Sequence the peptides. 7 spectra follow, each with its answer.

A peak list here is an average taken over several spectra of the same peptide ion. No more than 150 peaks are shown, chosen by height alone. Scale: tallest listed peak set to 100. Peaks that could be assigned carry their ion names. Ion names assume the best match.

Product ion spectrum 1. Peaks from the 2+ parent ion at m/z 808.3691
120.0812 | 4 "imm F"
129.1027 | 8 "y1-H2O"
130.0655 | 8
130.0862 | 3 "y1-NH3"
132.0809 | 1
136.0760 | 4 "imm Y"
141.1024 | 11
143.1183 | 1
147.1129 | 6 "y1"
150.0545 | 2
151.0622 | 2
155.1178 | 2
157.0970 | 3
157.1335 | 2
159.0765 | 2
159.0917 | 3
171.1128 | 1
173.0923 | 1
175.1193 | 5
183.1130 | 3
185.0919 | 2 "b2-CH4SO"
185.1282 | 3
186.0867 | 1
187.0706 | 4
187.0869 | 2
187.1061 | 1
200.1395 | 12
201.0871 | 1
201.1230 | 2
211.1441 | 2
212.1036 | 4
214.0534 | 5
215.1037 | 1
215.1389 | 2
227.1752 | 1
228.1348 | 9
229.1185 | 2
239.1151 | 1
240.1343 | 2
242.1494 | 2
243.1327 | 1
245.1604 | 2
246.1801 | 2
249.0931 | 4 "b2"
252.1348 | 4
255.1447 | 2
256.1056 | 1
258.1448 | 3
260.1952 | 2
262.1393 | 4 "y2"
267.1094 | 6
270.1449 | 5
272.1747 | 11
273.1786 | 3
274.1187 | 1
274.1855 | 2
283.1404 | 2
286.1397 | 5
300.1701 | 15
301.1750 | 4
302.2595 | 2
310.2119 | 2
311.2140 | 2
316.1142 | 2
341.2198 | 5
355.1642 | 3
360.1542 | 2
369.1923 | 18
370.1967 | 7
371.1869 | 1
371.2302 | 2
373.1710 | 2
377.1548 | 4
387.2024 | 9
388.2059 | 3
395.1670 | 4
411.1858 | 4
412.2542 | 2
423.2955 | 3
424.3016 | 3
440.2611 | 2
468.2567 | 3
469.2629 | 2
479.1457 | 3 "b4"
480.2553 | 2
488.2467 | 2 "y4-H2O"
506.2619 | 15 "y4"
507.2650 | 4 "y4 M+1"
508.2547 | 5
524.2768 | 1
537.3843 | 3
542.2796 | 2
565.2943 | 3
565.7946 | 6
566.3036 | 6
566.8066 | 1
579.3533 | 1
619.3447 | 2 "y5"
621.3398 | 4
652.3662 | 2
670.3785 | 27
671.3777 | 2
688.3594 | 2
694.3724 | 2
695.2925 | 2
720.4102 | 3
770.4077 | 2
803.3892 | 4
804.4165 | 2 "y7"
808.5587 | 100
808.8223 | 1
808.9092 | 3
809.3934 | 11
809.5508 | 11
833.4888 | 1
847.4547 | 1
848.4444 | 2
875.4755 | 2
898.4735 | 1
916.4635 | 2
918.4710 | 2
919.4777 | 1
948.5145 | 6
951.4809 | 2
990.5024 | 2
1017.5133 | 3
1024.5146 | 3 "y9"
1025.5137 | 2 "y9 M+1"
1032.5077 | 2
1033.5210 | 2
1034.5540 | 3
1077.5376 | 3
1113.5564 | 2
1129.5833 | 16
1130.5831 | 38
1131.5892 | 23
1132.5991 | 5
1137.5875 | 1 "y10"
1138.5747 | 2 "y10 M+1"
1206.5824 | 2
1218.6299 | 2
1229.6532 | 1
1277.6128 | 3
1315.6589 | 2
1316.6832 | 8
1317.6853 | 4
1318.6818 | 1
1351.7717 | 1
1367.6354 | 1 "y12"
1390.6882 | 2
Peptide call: TM[+15.9949]DDLGYGQLPFDK
Estimated confidence: 90%
Not ruled out: none
Elemental formula: C71H106N16O25S
Source protein: Uncharacterized sulfatase YdeN (ydeN, P77318)

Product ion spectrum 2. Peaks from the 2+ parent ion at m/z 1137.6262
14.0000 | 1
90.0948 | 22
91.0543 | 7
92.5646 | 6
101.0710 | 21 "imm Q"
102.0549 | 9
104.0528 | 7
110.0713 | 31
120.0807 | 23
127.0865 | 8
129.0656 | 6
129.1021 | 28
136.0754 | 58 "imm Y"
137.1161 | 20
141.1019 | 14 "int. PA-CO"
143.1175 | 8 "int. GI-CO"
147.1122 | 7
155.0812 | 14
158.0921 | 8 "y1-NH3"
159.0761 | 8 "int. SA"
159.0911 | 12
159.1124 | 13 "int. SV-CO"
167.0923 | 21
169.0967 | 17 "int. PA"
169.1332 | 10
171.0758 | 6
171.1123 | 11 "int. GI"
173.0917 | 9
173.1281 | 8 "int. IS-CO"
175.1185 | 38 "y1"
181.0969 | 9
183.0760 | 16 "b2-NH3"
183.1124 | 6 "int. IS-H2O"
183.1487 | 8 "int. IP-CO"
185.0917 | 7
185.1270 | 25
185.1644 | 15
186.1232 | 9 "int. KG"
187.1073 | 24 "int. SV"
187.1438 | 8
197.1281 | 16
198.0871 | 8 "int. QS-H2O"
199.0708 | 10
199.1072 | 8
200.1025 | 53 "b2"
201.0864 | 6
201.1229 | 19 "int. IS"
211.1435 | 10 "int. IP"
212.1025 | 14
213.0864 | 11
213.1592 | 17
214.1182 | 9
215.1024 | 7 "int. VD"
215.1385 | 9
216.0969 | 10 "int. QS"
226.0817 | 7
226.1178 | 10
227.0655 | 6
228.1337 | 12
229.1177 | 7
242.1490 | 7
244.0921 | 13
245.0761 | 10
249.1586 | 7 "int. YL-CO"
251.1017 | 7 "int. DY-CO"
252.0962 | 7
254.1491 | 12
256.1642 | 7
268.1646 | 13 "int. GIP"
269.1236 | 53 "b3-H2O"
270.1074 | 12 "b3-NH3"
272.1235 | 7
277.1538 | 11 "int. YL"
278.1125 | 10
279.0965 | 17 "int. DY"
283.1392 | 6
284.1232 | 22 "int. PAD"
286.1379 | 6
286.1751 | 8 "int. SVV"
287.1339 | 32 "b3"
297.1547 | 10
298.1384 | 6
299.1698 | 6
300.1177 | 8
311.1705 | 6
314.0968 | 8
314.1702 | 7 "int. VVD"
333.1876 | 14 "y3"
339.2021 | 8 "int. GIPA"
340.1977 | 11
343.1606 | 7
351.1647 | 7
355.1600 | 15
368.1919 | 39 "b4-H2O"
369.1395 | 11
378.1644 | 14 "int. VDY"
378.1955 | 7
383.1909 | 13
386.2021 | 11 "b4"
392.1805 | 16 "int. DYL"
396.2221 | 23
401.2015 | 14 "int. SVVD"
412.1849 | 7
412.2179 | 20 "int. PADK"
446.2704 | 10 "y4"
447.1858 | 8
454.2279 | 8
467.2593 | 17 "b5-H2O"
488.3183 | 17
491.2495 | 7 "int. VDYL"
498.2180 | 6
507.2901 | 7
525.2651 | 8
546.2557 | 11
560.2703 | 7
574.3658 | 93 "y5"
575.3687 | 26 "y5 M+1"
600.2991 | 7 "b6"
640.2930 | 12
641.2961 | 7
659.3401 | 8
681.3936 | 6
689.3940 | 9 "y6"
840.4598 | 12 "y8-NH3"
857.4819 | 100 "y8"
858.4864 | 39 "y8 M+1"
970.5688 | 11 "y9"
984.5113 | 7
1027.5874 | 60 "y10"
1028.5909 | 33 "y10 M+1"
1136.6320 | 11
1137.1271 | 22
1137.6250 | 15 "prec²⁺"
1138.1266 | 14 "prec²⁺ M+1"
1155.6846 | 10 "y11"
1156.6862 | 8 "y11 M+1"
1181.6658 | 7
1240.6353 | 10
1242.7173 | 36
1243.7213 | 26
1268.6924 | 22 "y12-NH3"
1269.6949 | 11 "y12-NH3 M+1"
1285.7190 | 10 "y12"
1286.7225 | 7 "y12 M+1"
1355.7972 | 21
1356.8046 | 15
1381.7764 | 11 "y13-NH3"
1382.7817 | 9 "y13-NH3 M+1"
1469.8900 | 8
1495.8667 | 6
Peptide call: AQSVVDYLIS[+43.0058]KGIPADKISAR
Estimated confidence: 99%
Not ruled out: none
Elemental formula: C100H168N28O32
Source protein: Outer membrane protein A (ompA, P0A910)

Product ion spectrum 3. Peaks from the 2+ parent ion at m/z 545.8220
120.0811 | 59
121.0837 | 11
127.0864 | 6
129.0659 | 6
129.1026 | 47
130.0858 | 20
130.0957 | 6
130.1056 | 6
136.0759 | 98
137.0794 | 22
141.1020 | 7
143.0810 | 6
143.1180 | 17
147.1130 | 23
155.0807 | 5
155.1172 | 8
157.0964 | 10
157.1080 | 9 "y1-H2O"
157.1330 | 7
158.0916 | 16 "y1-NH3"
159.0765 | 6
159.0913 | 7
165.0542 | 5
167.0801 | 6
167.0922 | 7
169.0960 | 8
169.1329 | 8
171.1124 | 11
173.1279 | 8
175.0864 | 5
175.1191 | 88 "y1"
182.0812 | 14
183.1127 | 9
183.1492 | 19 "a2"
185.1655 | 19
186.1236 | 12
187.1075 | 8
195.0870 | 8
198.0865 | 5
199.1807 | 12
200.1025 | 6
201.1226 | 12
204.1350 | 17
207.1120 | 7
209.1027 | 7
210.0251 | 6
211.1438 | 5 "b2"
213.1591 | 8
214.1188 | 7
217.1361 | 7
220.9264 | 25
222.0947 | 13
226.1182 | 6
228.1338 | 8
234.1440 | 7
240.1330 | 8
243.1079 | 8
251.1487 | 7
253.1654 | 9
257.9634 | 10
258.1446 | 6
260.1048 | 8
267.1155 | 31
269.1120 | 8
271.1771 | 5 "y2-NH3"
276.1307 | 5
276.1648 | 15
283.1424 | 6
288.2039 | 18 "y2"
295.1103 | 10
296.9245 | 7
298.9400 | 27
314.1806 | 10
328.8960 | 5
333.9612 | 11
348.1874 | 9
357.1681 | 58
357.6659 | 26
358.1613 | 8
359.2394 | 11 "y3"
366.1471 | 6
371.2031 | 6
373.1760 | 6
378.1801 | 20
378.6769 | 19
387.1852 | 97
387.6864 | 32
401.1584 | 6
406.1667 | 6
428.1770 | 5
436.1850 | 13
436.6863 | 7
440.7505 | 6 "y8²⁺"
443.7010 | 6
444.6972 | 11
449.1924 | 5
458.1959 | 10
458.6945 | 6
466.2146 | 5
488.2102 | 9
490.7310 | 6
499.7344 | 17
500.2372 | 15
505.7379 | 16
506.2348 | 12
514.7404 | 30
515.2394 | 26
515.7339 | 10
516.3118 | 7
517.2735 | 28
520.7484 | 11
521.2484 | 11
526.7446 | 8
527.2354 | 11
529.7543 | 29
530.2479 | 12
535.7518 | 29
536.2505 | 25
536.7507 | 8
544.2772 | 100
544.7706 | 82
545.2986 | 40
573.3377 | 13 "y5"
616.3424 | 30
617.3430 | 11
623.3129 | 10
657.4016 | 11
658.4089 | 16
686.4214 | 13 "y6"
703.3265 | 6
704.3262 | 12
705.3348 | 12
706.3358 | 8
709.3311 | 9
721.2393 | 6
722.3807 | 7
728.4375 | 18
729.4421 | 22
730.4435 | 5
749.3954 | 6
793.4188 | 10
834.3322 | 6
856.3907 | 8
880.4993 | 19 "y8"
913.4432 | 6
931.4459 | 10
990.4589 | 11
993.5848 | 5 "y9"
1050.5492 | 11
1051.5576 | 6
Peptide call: PIGHLVDALR
Estimated confidence: 90%
Not ruled out: none
Elemental formula: C49H83N15O13
Source protein: 3-phosphoshikimate 1-carboxyvinyltransferase (aroA, P0A6D3)

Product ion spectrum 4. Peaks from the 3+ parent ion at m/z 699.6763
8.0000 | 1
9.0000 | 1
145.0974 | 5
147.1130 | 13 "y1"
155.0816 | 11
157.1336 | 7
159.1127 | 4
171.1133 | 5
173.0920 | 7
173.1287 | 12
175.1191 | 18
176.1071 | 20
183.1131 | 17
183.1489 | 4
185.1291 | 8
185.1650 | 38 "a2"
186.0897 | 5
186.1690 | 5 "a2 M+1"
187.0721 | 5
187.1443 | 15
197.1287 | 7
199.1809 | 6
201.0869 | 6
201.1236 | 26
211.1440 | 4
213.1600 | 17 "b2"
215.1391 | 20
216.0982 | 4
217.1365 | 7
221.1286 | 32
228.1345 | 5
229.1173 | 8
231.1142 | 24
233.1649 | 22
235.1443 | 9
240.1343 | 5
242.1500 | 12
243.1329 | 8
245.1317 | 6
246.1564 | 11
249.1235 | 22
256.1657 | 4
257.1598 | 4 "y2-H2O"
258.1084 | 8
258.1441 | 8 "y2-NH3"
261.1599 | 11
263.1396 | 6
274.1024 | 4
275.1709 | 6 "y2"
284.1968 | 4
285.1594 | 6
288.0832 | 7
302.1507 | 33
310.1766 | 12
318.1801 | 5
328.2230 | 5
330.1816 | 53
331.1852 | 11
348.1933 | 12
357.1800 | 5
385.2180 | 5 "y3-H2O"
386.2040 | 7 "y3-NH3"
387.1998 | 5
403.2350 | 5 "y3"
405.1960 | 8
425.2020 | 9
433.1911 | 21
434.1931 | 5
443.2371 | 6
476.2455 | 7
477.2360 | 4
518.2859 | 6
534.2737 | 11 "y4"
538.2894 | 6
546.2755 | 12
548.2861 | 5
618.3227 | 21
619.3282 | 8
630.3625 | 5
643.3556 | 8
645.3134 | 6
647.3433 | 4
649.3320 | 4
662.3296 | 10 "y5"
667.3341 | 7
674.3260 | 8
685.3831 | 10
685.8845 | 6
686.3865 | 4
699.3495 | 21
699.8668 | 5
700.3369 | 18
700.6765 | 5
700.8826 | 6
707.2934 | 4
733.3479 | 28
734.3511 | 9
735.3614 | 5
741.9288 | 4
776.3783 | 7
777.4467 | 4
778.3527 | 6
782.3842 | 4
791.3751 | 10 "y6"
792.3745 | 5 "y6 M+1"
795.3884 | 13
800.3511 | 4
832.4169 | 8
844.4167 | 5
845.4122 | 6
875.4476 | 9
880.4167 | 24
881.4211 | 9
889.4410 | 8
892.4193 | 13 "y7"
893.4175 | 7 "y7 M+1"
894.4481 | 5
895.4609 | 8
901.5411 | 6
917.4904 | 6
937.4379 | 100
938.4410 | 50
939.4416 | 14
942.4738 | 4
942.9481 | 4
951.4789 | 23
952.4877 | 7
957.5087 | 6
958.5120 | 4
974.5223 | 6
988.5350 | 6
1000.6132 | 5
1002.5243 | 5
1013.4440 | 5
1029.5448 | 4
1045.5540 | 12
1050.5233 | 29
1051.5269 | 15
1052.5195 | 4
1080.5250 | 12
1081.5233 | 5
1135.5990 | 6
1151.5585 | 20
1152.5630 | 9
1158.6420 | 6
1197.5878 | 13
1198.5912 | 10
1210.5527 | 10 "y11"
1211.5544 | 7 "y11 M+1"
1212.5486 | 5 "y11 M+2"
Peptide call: VIPGF[+0.9840]MIQGGGFTEQMQQK
Estimated confidence: 90%
Not ruled out: none
Elemental formula: C93H145N23O28S2
Source protein: Peptidyl-prolyl cis-trans isomerase A (ppiA, P0AFL3)

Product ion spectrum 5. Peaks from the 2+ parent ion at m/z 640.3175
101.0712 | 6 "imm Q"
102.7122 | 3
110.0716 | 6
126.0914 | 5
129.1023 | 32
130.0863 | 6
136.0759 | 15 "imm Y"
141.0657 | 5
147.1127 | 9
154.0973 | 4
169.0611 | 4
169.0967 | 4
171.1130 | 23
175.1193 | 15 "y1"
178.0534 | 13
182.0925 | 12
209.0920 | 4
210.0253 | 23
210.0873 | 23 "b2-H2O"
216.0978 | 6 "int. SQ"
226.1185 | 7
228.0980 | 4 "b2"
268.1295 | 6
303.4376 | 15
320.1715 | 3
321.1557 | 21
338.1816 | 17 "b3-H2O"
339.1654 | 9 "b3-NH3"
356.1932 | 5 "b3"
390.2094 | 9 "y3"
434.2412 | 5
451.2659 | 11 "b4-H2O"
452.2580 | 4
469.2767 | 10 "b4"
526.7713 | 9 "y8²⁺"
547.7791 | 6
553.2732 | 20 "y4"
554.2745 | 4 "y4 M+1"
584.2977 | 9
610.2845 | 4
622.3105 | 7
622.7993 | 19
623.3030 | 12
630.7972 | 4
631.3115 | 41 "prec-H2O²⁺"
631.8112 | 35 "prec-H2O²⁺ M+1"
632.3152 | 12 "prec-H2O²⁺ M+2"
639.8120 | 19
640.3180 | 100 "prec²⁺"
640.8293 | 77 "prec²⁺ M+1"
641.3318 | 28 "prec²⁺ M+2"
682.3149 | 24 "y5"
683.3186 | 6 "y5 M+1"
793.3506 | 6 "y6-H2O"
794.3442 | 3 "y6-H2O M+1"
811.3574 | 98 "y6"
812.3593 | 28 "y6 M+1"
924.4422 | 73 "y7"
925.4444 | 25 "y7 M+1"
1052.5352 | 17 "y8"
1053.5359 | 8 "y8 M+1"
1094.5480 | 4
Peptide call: [+42.0106]-ANKIEEYSQR
Estimated confidence: 95%
Not ruled out: none
Elemental formula: C54H86N16O20

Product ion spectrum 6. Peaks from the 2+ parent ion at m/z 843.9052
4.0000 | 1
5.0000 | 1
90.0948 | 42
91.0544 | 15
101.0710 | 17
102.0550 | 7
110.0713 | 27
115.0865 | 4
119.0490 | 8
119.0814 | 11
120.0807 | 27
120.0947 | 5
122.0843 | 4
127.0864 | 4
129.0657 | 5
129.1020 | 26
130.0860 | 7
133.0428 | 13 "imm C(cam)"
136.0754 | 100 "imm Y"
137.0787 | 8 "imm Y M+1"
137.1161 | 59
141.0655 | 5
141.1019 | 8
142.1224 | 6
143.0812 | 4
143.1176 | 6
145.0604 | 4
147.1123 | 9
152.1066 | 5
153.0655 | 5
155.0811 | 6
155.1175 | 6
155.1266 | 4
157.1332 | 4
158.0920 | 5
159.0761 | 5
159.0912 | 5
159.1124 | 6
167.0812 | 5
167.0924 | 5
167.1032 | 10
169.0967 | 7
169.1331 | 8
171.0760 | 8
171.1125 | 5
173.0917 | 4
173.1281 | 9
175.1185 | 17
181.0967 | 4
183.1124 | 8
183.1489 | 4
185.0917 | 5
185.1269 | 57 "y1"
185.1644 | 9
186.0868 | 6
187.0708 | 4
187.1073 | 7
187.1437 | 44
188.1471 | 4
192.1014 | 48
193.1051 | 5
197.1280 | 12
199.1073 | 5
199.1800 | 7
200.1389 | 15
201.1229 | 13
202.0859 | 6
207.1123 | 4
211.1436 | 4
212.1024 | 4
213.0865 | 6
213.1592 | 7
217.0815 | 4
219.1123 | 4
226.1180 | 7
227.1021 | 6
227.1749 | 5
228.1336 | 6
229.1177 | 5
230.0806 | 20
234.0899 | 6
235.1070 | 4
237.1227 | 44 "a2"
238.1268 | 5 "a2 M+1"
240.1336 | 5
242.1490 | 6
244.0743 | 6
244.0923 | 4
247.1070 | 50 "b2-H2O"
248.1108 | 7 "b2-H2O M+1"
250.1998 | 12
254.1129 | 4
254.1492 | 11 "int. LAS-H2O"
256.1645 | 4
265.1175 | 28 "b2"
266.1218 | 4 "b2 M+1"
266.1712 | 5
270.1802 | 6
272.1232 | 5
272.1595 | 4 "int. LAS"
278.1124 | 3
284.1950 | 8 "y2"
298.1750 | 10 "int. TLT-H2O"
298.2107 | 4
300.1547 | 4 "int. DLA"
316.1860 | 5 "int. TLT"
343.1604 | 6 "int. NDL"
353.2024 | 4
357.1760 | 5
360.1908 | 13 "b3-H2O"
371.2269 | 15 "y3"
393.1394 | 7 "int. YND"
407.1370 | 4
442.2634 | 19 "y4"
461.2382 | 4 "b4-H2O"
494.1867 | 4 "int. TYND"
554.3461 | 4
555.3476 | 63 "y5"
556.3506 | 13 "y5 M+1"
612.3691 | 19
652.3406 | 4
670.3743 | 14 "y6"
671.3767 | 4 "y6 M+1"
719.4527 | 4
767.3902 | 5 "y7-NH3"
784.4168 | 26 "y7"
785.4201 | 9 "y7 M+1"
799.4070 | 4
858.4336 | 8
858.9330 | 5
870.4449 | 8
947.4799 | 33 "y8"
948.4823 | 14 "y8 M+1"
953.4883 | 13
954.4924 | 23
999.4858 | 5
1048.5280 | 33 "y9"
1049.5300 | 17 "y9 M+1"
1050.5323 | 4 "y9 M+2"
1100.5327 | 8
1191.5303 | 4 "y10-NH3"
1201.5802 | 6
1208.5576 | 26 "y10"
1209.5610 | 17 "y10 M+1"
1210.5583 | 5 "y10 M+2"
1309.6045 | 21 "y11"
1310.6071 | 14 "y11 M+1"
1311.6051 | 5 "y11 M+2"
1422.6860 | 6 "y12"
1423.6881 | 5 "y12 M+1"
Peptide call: YTLTC[+57.0215]TYNDLASVR[+10.0083]
Estimated confidence: 99%
Not ruled out: none
Elemental formula: C66[13C]6H113N15[15N]4O25S
Source protein: Glutamate-1-semialdehyde 2,1-aminomutase (hemL, P23893)

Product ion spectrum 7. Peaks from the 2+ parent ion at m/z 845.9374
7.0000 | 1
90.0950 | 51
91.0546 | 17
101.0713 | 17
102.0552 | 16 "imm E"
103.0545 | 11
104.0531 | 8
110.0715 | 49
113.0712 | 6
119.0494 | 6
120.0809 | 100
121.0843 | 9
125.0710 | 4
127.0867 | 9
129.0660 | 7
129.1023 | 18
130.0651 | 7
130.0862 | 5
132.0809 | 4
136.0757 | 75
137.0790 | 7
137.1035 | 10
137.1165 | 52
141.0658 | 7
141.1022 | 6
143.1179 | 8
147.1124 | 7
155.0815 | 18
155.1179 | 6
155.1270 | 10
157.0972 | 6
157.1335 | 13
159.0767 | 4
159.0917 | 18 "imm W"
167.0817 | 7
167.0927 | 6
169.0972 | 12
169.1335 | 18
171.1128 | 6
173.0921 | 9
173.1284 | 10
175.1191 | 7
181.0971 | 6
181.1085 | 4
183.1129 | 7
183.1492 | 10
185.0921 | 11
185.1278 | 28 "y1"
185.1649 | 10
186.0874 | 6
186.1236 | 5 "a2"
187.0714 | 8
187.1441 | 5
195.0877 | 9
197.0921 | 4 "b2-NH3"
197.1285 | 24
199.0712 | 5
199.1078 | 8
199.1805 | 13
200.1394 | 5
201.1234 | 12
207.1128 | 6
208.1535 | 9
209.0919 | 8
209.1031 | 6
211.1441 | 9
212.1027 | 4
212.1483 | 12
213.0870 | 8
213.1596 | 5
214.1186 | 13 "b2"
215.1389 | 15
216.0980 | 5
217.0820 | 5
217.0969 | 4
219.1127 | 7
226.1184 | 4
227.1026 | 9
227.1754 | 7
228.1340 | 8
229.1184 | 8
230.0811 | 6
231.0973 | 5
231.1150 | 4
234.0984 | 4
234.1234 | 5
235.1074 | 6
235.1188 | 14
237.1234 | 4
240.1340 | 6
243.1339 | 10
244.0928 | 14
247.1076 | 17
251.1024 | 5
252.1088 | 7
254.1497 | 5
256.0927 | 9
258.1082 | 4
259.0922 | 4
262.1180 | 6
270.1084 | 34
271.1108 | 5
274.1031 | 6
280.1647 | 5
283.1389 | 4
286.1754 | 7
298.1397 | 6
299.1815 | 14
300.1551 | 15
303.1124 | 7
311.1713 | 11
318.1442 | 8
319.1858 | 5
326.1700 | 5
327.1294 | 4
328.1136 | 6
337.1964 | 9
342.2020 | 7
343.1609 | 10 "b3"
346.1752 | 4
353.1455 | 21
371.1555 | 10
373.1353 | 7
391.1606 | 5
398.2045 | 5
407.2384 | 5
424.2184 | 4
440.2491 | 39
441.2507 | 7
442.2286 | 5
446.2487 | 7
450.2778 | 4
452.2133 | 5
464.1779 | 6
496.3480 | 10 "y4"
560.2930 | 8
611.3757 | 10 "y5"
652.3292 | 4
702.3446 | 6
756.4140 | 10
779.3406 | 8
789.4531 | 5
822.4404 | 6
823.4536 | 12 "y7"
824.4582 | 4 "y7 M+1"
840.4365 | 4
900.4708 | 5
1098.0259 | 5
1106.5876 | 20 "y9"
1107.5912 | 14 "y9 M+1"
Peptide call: VNEELPWPDDLVVR[+10.0083]
Estimated confidence: 90%
Not ruled out: none
Elemental formula: C70[13C]6H117N15[15N]4O24
Source protein: Uncharacterized protein YhiI (yhiI, P37626)

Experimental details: The sample was taken from Escherichia coli. Ion dissociation was performed by HCD.